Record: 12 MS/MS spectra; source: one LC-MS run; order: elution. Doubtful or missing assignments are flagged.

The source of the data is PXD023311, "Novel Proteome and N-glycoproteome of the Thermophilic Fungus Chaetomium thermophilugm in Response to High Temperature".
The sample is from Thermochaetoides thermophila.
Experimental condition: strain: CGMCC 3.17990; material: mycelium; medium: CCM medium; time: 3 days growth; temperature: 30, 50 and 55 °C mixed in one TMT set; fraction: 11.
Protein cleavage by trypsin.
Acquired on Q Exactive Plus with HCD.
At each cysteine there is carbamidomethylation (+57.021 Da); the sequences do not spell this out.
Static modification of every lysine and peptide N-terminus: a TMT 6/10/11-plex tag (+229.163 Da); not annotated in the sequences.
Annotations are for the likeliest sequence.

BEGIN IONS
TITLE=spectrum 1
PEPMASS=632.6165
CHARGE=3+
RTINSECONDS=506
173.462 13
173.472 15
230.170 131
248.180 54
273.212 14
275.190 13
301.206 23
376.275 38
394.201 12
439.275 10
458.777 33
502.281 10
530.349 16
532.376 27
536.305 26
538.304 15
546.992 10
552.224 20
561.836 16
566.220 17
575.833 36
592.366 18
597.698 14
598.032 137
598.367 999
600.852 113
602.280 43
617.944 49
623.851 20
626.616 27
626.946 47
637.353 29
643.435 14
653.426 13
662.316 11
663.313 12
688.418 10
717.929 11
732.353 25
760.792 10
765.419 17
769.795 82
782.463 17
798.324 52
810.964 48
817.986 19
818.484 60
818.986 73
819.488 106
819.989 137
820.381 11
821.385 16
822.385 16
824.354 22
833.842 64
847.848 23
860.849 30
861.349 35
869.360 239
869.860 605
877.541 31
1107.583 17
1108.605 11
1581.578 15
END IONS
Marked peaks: whole tag at 230.17, a1+ at 273.21, b1+ at 301.21, y1+ at 376.28, b4+ at 502.28, y2+ at 536.31, prec-H2O+++ at 626.62, prec-NH3+++ at 626.95, y3+ at 637.35, b5+ at 662.32, y4+ at 765.42, y12++ at 798.32, b7+ at 820.38
Peptide candidates:
#1 AGSGCTGCEQTCK plus a sodium ion in place of a proton (+21.982 Da), site not determined (confidence 40%)

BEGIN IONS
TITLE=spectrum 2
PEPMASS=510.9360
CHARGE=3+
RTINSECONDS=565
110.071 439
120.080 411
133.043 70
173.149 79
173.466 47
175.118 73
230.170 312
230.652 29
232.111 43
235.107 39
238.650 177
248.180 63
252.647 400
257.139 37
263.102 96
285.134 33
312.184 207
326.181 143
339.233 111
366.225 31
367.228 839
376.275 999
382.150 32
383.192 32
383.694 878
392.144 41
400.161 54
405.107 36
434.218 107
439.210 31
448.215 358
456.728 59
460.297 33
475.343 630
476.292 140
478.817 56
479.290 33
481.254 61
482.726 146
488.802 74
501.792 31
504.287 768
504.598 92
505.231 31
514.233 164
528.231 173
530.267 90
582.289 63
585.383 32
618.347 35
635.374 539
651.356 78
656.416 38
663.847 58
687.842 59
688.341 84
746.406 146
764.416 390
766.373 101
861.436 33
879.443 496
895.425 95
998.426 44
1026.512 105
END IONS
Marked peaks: Imm-H at 110.07, Imm-F at 120.08, Imm-C(cam) at 133.04, whole tag at 230.17, FD-CO internal at 235.11, b2++ at 252.65, HF-CO internal at 257.14, FD internal at 263.10, HF internal at 285.13, b3++ at 326.18, a1+ at 339.23, b1+ at 367.23, y1+ at 376.28, b4++ at 383.69, FDE internal at 392.14, HFD internal at 400.16, DEC internal at 405.11, b5-H2O++ at 439.21, b5++ at 448.22, y2+ at 475.34, a2+ at 476.29, b2+ at 504.29, prec-H2O+++ at 504.60, b6++ at 528.23, y7++ at 582.29, y3-NH3+ at 618.35, y3+ at 635.37, b3+ at 651.36, y4-H2O+ at 746.41, y4+ at 764.42, y5-H2O+ at 861.44, y5+ at 879.44, b5+ at 895.43, y6+ at 1026.51
Peptide candidates:
#1 HHFDECVK selected as M+1 (confidence 99%)

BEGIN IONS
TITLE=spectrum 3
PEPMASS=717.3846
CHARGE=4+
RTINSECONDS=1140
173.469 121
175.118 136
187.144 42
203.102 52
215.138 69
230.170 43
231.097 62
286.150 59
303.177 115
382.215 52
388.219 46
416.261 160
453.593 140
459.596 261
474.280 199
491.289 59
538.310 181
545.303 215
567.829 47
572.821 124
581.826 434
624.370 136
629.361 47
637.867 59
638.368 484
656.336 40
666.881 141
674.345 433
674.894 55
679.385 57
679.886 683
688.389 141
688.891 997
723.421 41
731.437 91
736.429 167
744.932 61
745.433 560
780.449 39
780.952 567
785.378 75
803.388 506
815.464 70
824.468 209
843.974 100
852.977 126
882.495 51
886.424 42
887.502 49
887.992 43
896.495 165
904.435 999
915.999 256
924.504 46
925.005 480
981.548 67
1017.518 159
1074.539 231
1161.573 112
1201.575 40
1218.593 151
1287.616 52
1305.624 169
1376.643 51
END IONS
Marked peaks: y1+ at 175.12, IT-CO internal at 187.14, TE-CO internal at 203.10, IT internal at 215.14, whole tag at 230.17, TE internal at 231.10, y2-NH3+ at 286.15, y2+ at 303.18, y3+ at 416.26, b5++ at 474.28, b6++ at 538.31, y4+ at 545.30, b7-H2O++ at 572.82, b7++ at 581.83, b8-H2O++ at 629.36, b8++ at 638.37, y5-H2O+ at 656.34, y5+ at 674.35, b9-H2O++ at 679.89, b9++ at 688.89, b10-H2O++ at 736.43, b10++ at 745.43, b11++ at 780.95, y6-H2O+ at 785.38, y6+ at 803.39, b12-H2O++ at 815.46, b12++ at 824.47, b13-H2O++ at 843.97, b13++ at 852.98, y7-H2O+ at 886.42, b14++ at 896.50, y7+ at 904.44, b15-H2O++ at 916.00, b15++ at 925.01, b16++ at 981.55, y8+ at 1017.52, y9+ at 1074.54, y10+ at 1161.57, y11-NH3+ at 1201.58, y11+ at 1218.59, y12-H2O+ at 1287.62, y12+ at 1305.62
Peptide candidates:
#1 STGKDQSITIASGSGLTEEEIQR selected as M+1 (confidence 99%)

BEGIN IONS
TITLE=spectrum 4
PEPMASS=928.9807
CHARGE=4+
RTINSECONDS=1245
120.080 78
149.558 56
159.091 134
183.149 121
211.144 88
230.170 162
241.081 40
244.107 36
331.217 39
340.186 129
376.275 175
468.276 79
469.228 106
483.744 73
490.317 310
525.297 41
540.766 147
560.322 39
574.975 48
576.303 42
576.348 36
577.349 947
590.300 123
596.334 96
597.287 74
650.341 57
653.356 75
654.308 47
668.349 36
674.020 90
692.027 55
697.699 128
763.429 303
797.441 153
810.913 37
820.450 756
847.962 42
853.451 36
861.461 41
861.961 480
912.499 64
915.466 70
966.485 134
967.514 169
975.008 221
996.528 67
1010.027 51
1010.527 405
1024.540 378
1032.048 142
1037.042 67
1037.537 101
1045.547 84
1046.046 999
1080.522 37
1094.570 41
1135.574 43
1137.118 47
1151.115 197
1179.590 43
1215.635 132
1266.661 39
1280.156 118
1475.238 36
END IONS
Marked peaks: Imm-F at 120.08, Imm-W at 159.09, PI-CO internal at 183.15, PI internal at 211.14, whole tag at 230.17, GW internal at 244.11, b1+ at 331.22, PIE internal at 340.19, y1+ at 376.28, b2+ at 468.28, PIEE internal at 469.23, b8++ at 483.74, y2+ at 490.32, b3+ at 525.30, b9++ at 540.77, y3-NH3+ at 560.32, b13+++ at 574.98, y3+ at 577.35, b10++ at 590.30, b4+ at 596.33, PIEEQ internal at 597.29, b15+++ at 650.34, b5+ at 653.36, PIEEQG internal at 654.31, b16+++ at 674.02, b17+++ at 697.70, y4+ at 763.43, b12++ at 797.44, y12++ at 810.91, y5+ at 820.45, b13-NH3++ at 853.45, b13++ at 861.96, b23+++ at 915.47, b8+ at 966.49, y6+ at 967.51, b15++ at 975.01, b16++ at 1010.53, y7+ at 1024.54, b17-H2O++ at 1037.04, b17-NH3++ at 1037.54, b17++ at 1046.05, b9+ at 1080.52, b18++ at 1094.57, y8-NH3+ at 1135.57, b19++ at 1151.12, b10+ at 1179.59, b20++ at 1215.64, y19++ at 1266.66, b21++ at 1280.16
Peptide candidates:
#1 THGAGPTDNVGKEPEAAPIEEQGFGWSNK selected as M+2 (confidence 99%)

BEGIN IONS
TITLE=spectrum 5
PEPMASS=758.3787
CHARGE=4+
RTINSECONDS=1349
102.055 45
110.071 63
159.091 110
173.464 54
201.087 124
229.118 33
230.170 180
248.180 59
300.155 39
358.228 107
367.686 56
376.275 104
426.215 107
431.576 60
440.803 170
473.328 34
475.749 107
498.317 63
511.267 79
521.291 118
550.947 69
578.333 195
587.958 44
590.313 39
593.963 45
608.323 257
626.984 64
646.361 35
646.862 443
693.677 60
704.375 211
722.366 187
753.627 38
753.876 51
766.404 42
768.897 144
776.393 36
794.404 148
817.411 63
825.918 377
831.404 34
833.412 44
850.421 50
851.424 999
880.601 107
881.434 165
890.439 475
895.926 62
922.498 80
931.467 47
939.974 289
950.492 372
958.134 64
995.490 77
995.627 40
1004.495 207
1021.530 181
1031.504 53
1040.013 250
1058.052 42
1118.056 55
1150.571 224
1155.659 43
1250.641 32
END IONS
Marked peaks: Imm-E at 102.06, Imm-H at 110.07, Imm-W at 159.09, AE internal at 201.09, EV internal at 229.12, whole tag at 230.17, VAE internal at 300.16, b1+ at 358.23, y1+ at 376.28, y6+++ at 431.58, y3++ at 440.80, y4++ at 498.32, b2+ at 521.29, y9+++ at 550.95, y5++ at 578.33, b3-H2O+ at 590.31, y10+++ at 593.96, b3+ at 608.32, y11+++ at 626.98, y6++ at 646.86, y13+++ at 693.68, y7++ at 704.38, prec-NH3++++ at 753.63, prec-NH3++++ M+1 at 753.88, a4+ at 766.40, y8++ at 768.90, b4-H2O+ at 776.39, b4+ at 794.40, y9-NH3++ at 817.41, y9++ at 825.92, b5-H2O+ at 833.41, b5+ at 851.42, y3+ at 880.60, y10-H2O++ at 881.43, y10++ at 890.44, a6+ at 922.50, y11-NH3++ at 931.47, y11++ at 939.97, b6+ at 950.49, y12-H2O++ at 995.49, y4+ at 995.63, y12++ at 1004.50, b7+ at 1021.53, y13-NH3++ at 1031.50, y13++ at 1040.01, y15++ at 1118.06, b8+ at 1150.57, y5+ at 1155.66
Peptide candidates:
#1 QYSWGVAEVENEDHCDFKK selected as M+2 (confidence 99%)

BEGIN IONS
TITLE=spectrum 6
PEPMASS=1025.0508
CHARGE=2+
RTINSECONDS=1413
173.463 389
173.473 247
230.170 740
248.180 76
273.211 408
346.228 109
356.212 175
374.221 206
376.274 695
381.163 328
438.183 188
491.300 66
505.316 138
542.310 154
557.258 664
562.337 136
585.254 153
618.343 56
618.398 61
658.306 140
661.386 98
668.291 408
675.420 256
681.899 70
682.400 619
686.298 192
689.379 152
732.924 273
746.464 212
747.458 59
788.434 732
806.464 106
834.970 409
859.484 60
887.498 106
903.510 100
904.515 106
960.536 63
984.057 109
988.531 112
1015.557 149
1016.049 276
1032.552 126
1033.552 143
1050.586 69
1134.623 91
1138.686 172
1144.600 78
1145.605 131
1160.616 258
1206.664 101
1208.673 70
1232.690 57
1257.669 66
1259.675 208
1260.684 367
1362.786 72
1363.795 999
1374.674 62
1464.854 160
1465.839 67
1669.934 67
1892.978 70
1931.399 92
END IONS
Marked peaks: whole tag at 230.17, a2+ at 346.23, b2-H2O+ at 356.21, b2+ at 374.22, y1+ at 376.27, y2+ at 491.30, b4+ at 542.31, y3+ at 562.34, a5+ at 661.39, b5+ at 689.38, y5+ at 788.43, y6+ at 887.50, b7+ at 903.51, b7+ M+1 at 904.52, y7+ at 1015.56, b8+ at 1032.55, b8+ M+1 at 1033.55, y8+ at 1144.60, y8+ M+1 at 1145.61, b9+ at 1160.62, b10+ at 1259.68, b10+ M+1 at 1260.68
Peptide candidates:
#1 GSPAFTIEQVPEADK selected as M+2 (confidence 90%)

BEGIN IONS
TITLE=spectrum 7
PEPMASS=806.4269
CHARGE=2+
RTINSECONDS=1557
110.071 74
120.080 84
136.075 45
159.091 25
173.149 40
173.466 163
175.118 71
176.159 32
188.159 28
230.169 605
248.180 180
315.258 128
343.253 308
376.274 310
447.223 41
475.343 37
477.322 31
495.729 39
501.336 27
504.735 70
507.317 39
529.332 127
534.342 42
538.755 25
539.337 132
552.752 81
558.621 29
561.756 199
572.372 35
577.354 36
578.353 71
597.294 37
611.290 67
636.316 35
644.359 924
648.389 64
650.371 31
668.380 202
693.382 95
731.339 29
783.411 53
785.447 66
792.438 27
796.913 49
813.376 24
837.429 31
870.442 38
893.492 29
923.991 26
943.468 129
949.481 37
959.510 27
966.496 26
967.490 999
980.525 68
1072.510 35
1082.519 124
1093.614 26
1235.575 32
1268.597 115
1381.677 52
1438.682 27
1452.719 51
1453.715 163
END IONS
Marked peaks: Imm-Y at 136.08, Imm-W at 159.09, whole tag at 230.17, a1+ at 315.26, b1+ at 343.25, y1+ at 376.27, a2+ at 501.34, b2+ at 529.33, y2+ at 539.34, b3+ at 644.36, y3-H2O+ at 650.37, y3+ at 668.38, y4+ at 783.41, prec-H2O++ at 796.91, y5+ at 870.44, b6+ at 943.47, y6-H2O+ at 949.48, y6+ at 967.49, b7+ at 1072.51, y7+ at 1082.52, b8+ at 1235.58, y8+ at 1268.60
Peptide candidates:
#1 LWDPSDEYK selected as M+1 (confidence 99%)

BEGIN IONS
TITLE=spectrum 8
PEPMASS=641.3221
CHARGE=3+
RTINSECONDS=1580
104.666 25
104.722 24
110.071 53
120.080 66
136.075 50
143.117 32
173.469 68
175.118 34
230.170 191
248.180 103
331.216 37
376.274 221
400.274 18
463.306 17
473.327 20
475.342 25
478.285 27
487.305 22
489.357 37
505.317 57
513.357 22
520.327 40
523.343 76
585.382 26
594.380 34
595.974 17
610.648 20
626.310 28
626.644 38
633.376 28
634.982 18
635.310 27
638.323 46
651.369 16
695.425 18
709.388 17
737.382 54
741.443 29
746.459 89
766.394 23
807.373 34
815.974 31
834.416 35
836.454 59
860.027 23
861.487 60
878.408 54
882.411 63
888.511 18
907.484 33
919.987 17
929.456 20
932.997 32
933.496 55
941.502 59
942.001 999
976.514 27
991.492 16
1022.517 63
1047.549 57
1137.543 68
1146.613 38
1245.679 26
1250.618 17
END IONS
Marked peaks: Imm-Y at 136.08, whole tag at 230.17, b1+ at 331.22, y1+ at 376.27, y2+ at 463.31, y3+ at 520.33, prec-NH3+++ at 634.98, y4+ at 651.37, y5+ at 766.39, b5+ at 807.37, b6+ at 878.41, y6+ at 929.46, b7+ at 991.49
Peptide candidates:
#1 TTDMEAIYDMGSK selected as M+2 (confidence 90%)

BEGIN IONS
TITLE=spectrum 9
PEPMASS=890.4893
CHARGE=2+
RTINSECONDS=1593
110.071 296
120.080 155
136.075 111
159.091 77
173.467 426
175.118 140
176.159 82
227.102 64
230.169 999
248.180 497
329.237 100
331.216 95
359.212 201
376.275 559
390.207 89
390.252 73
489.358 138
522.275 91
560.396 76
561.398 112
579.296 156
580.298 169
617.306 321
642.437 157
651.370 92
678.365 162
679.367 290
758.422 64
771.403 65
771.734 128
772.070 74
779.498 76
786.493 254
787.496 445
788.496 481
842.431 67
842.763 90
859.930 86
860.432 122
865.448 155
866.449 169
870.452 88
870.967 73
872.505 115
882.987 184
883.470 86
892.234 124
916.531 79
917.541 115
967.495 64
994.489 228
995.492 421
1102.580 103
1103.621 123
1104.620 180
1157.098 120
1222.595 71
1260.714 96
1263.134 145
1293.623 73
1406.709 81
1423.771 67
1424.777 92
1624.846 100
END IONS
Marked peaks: Imm-Y at 136.08, Imm-W at 159.09, whole tag at 230.17, a1+ at 331.22, b1+ at 359.21, y1+ at 376.28, y2+ at 489.36, b2+ at 522.28, y3+ at 560.40, y3+ M+1 at 561.40, b3+ at 579.30, b3+ M+1 at 580.30, b4+ at 678.37, b4+ M+1 at 679.37, y5+ at 786.49, y5+ M+1 at 787.50
Peptide candidates:
#1 EYGVWEPEAIK selected as M+1 (confidence 99%)

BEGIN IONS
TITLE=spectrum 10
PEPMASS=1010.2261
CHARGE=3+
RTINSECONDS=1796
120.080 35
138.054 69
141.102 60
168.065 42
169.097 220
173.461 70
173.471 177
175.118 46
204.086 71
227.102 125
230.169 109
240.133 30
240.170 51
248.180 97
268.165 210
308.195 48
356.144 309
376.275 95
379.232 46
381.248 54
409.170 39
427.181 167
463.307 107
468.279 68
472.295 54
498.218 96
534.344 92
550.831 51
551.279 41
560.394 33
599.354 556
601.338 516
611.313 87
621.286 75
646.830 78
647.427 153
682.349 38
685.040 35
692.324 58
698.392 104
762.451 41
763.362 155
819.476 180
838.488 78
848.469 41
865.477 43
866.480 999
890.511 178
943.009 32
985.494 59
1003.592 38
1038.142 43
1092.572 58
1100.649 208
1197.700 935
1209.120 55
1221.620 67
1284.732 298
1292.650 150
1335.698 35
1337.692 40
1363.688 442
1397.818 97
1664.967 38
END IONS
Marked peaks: PA-CO internal at 141.10, PA internal at 169.10, EP internal at 227.10, whole tag at 230.17, AAP internal at 240.13, PAV internal at 268.17, PPI internal at 308.20, PEE internal at 356.14, y1+ at 376.28, PPIA internal at 379.23, PAVL internal at 381.25, APEE internal at 427.18, y2+ at 463.31, PAVLS internal at 468.28, b2+ at 472.30, PEEAA internal at 498.22, y3+ at 534.34, y9++ at 550.83, PPIAGD internal at 551.28, y10++ at 599.35, b3+ at 601.34, PPAPEE internal at 621.29, y4+ at 647.43, b4+ at 698.39, y5+ at 762.45, y6+ at 819.48, a6+ at 838.49, b6-H2O+ at 848.47, b6+ at 866.48, y7+ at 890.51, y8+ at 1003.59, b8+ at 1092.57, y9+ at 1100.65, y10+ at 1197.70, b9+ at 1221.62, y11+ at 1284.73, b10+ at 1292.65, a11+ at 1335.70, b11+ at 1363.69, y12+ at 1397.82, y15+ at 1664.97
Peptide candidates:
#1 ELEPPAPEEAAPAVLSPPIAGDLASK selected as M+1 (confidence 99%)

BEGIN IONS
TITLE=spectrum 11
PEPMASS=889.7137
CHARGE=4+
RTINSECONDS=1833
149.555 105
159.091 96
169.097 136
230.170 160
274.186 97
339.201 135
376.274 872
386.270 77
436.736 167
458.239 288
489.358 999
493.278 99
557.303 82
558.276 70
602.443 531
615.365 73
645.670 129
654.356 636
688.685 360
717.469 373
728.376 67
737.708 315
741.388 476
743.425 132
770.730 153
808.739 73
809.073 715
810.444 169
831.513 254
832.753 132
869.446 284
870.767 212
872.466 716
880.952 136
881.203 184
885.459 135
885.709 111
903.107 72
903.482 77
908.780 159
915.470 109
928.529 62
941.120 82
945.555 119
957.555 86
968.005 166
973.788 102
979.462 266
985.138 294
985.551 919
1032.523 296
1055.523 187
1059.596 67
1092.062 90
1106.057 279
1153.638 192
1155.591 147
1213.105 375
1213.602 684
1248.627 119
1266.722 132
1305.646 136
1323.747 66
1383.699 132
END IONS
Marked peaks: Imm-W at 159.09, whole tag at 230.17, y1+ at 376.27, b1+ at 386.27, b6++ at 458.24, y2+ at 489.36, y8-NH3++ at 557.30, b8++ at 558.28, y3+ at 602.44, b12+++ at 645.67, b13+++ at 688.69, y4+ at 717.47, b14+++ at 737.71, b15+++ at 770.73, b16+++ at 809.07, b10++ at 810.44, y5+ at 831.51, b17+++ at 832.75, b18+++ at 870.77, b11++ at 903.48, b19+++ at 908.78, b6+ at 915.47, y6-NH3+ at 928.53, y6+ at 945.56, b12++ at 968.01, b21+++ at 985.14, b13++ at 1032.52, y7+ at 1059.60, b14++ at 1106.06, b15++ at 1155.59, b16++ at 1213.11, b16++ M+1 at 1213.60, b17++ at 1248.63, b18++ at 1305.65
Peptide candidates:
#1 RPETSDAEFKWEEFVDANNNDLLK selected as M+1 (confidence 99%)

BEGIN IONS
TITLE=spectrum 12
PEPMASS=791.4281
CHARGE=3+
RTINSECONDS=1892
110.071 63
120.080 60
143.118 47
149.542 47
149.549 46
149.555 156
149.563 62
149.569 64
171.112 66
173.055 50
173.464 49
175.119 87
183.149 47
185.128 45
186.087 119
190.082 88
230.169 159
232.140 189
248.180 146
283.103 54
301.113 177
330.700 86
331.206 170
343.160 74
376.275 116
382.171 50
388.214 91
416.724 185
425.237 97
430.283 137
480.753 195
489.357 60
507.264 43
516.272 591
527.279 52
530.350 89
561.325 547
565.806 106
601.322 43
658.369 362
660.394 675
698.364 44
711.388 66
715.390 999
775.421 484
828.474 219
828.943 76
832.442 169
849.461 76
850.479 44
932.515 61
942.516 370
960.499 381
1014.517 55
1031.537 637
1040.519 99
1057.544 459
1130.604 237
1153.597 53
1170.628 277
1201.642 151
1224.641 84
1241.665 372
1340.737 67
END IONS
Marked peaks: AV-CO internal at 143.12, AV internal at 171.11, N[Deamidated]G internal at 173.06, y1+ at 175.12, AL internal at 185.13, GQ internal at 186.09, whole tag at 230.17, y2+ at 232.14, N[Deamidated]GQ internal at 301.11, y3+ at 331.21, LDN internal at 343.16, b2+ at 430.28, b3+ at 561.33, y6+ at 658.37, b4+ at 660.39, y7-NH3+ at 698.36, y7+ at 715.39, b5+ at 775.42, y8+ at 828.47, b6+ at 832.44, y9+ at 942.52, b7+ at 960.50, b8-NH3+ at 1014.52, b8+ at 1031.54, y10-NH3+ at 1040.52, y10+ at 1057.54, b9+ at 1130.60, y11-NH3+ at 1153.60, y11+ at 1170.63, b10+ at 1201.64, y12-NH3+ at 1224.64, y12+ at 1241.67, y13+ at 1340.74
Peptide candidates:
#1 TVMVN[Deamidated]GQAVALDNLGPMVVGR selected as M+1 (confidence 90%)